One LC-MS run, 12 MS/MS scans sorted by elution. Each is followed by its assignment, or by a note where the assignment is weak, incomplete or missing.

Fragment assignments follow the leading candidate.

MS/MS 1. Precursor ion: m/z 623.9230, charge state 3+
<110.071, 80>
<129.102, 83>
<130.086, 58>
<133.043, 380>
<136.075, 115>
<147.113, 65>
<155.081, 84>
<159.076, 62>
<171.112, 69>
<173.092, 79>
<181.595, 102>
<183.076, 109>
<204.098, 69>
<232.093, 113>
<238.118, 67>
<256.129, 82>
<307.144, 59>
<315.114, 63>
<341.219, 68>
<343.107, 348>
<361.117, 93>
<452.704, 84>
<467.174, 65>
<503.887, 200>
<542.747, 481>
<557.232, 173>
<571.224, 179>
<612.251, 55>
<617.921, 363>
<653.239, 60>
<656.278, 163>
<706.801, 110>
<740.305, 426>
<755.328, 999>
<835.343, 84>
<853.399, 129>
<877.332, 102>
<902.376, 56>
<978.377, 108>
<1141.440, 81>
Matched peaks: 147.113: y(1) +K; 307.144: y(2) +C(+57.02); 467.174: y(3) +C(+57.02); 653.239: y(5) +GE; 877.332: y(7) +HS; 978.377: y(8) +T; 1141.440: y(9) +Y; 571.224: y(9)^2+; 656.278: y(11)^2+ +GL; 706.801: y(12)^2+ +T; 755.328: y(13)^2+ +P; 503.887: y(13)^3+; 835.343: y(14)^2+ +C(+57.02); 557.232: y(14)^3+; 361.117: b(3) +EAC(+57.02); 129.102: y(1)-H2O; 130.086: y(1)-NH3; 183.076: b(2)-H2O; 343.107: b(3)-H2O; 173.092: a(2); 617.921: prec-H2O^3+; 159.076: int TG; 171.112: int GL; 238.118: int PTG-H2O; 256.129: int PTG; 110.071: immonium H; 133.043: immonium C(cam); 136.075: immonium Y
Best candidate: EAC(+57.02)PTGLYTHSGEC(+57.02)C(+57.02)K
Conf.: near certain

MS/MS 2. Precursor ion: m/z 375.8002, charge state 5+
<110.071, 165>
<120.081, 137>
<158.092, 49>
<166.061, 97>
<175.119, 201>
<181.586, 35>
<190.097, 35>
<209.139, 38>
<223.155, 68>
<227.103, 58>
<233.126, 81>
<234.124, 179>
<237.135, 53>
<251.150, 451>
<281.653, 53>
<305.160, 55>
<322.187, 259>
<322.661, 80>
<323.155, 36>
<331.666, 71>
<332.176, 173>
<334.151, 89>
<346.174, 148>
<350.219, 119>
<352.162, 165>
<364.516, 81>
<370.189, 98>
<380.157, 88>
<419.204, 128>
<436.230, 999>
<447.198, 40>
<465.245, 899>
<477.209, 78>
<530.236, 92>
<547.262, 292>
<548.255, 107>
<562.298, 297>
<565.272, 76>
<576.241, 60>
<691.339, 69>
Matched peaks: no ion series assigned
Best candidate: none found
Part of the spectrum fits: LHVDPENFR (3+, m/z 376.19): 175.119: y(1); 251.150: b(2); 322.187: y(2); 350.219: b(3); 436.230: y(3); 465.245: b(4); 562.298: b(5); 565.272: y(4); 691.339: b(6)

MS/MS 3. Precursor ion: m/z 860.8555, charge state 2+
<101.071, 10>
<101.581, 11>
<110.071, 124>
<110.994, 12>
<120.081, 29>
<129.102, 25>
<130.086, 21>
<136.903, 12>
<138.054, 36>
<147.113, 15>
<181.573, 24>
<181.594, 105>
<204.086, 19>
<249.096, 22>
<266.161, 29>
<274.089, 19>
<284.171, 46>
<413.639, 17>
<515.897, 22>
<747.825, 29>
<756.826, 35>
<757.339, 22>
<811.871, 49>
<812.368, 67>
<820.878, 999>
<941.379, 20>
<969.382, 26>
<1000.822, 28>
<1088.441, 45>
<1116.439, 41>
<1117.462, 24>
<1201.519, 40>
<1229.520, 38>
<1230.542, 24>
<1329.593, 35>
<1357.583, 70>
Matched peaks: no ion series assigned
Best candidate: unknown

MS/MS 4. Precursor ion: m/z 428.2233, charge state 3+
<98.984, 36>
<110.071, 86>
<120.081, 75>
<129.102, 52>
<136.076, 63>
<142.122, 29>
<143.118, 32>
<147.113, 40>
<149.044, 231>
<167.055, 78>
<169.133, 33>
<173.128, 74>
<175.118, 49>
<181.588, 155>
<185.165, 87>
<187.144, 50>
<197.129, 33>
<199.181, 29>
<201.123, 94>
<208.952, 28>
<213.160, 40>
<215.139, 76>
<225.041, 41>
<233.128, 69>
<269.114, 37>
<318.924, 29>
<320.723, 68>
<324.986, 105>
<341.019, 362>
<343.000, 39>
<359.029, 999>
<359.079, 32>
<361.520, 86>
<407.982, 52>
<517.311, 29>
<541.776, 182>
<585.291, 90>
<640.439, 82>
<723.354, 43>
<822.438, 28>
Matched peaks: 175.118: y(1) +R; 723.354: y(5); 822.438: y(6) +V; 541.776: y(8)^2+ +PY; 361.520: y(8)^3+; 585.291: y(9)^2+ +S; 201.123: b(2) +LS; 173.128: a(2); 110.071: immonium H; 120.081: immonium F; 136.076: immonium Y
Best candidate: LSPYVHYTFR
Conf.: likely

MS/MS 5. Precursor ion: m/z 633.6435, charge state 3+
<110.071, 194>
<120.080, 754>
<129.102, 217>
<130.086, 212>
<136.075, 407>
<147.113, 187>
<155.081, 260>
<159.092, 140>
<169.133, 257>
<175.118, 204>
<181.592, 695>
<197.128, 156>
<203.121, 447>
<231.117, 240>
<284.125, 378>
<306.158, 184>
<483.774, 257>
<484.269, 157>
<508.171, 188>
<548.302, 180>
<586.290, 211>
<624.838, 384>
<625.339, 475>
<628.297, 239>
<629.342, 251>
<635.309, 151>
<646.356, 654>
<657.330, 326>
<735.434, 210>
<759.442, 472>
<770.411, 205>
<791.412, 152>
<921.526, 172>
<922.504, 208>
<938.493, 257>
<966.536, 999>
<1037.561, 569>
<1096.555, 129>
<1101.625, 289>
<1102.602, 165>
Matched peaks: no ion series assigned
Best candidate: no reliable match

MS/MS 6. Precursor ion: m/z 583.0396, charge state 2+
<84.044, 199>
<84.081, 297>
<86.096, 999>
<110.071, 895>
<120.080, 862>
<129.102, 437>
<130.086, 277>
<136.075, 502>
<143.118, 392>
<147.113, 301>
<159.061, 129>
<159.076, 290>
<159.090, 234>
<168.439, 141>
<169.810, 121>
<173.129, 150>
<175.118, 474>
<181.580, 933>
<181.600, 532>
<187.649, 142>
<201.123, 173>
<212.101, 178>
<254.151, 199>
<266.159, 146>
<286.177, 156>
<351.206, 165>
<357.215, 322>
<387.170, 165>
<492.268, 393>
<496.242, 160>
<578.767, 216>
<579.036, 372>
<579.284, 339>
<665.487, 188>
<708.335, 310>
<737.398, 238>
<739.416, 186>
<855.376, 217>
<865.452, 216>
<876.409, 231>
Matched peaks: no ion series assigned
Best candidate: unidentified

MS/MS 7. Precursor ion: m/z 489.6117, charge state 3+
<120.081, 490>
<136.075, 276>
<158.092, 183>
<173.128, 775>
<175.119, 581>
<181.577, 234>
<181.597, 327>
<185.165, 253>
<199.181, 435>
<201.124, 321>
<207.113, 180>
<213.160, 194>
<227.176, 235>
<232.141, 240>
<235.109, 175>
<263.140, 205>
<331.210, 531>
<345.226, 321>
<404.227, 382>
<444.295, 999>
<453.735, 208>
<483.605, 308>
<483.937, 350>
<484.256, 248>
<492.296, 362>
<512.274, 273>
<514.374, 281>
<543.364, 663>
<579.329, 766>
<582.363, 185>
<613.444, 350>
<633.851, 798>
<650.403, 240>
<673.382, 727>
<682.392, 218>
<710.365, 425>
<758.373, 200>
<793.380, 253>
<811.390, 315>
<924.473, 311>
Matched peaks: 175.119: y(1) +R; 232.141: y(2) +G; 331.210: y(3) +V; 444.295: y(4) +L; 543.364: y(5) +V; 811.390: b(8); 924.473: b(9) +L; 158.092: y(1)-NH3; 793.380: b(8)-H2O; 483.605: prec-H2O^3+; 483.937: prec-NH3^3+
Best candidate: IPPDSEATLVLVGR
Conf.: very likely
Likely co-fragmented peptide: QQSLETAMSFVAR (3+, m/z 489.91): 345.226: y(3); 492.296: y(4); 579.329: y(5); 710.365: y(6); 758.373: b(7)

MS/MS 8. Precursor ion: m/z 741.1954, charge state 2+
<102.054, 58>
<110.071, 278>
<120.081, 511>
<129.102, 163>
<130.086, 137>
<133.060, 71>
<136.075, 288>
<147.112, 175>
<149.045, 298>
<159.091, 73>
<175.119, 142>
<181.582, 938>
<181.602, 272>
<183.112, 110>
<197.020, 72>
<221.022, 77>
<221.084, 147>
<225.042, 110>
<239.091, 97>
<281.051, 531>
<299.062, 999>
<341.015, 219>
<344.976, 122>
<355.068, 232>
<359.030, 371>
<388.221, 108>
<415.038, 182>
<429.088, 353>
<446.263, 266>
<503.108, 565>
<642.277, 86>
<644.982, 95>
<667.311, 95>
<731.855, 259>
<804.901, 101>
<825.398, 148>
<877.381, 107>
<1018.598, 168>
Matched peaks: no ion series assigned
Best candidate: unassigned

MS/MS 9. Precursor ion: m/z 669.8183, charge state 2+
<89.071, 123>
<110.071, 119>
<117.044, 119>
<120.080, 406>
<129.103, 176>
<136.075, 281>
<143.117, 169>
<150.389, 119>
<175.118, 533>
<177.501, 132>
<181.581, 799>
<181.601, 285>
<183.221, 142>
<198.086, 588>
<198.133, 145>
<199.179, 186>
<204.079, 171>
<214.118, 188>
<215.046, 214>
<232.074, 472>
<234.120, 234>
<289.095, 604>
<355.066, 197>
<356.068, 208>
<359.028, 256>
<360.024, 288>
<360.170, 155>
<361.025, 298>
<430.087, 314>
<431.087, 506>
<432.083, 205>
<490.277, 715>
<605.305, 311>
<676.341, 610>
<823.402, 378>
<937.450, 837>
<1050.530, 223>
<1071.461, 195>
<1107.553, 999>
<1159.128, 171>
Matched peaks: 175.118: y(1) +R; 490.277: y(4) +LMA; 605.305: y(5) +D; 676.341: y(6) +A; 823.402: y(7) +F; 937.450: y(8) +N; 1050.530: y(9) +L; 1107.553: y(10) +G; 232.074: b(2) +AC(+57.02); 289.095: b(3) +G; 360.170: y(3)-NH3; 204.079: a(2); 120.080: immonium F
Best candidate: AC(+57.02)GLNFADLMAR
Conf.: near certain

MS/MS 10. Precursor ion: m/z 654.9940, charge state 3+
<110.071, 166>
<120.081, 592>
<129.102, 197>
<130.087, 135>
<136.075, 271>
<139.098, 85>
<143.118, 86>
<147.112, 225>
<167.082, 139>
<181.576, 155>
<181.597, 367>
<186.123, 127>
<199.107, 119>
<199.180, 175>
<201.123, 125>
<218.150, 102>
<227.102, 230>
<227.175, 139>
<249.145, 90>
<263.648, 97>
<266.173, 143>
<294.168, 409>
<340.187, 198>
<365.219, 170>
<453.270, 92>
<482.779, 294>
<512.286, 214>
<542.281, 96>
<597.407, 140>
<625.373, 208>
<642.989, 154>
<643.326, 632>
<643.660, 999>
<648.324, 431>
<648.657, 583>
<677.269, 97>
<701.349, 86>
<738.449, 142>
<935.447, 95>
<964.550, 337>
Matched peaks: no ion series assigned
Best candidate: no peptide assigned

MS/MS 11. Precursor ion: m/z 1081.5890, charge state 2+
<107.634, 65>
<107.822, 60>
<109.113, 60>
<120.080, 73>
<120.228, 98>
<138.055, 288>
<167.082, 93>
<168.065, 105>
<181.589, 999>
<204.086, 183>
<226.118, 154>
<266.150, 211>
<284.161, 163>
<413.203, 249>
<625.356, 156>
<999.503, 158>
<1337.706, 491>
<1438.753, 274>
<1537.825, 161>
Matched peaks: 999.503: y(9); 1337.706: y(12) +PQL; 1438.753: y(13) +T; 1537.825: y(14) +V; 284.161: b(3) +VPS; 625.356: b(6) +VEI; 266.150: b(3)-H2O; 413.203: int PSVE
Best candidate: VPSVEIVTPQLPAVEIEEGR
Conf.: very likely

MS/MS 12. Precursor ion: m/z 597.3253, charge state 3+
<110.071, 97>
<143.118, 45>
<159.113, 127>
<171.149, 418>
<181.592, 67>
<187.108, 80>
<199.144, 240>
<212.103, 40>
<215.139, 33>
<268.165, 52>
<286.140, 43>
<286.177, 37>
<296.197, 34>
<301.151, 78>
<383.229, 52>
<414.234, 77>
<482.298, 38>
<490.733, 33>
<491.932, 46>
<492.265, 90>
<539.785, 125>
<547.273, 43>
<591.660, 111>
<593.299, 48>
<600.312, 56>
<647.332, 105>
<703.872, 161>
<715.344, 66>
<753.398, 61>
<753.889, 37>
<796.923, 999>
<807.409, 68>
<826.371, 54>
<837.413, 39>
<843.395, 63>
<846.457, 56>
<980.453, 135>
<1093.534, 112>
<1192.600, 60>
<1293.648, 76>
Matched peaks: 1093.534: y(9); 547.273: y(9)^2+; 1192.600: y(10) +V; 1293.648: y(11) +T; 647.332: y(11)^2+
Best candidate: VLVQGTVFARM(+15.99)APEQK
Conf.: toss-up

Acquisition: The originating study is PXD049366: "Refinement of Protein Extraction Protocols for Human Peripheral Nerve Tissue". Taxon: Homo sapiens. The proteins had been digested by trypsin. The mass spectrometer used was Orbitrap Eclipse, with HCD as the fragmentation method.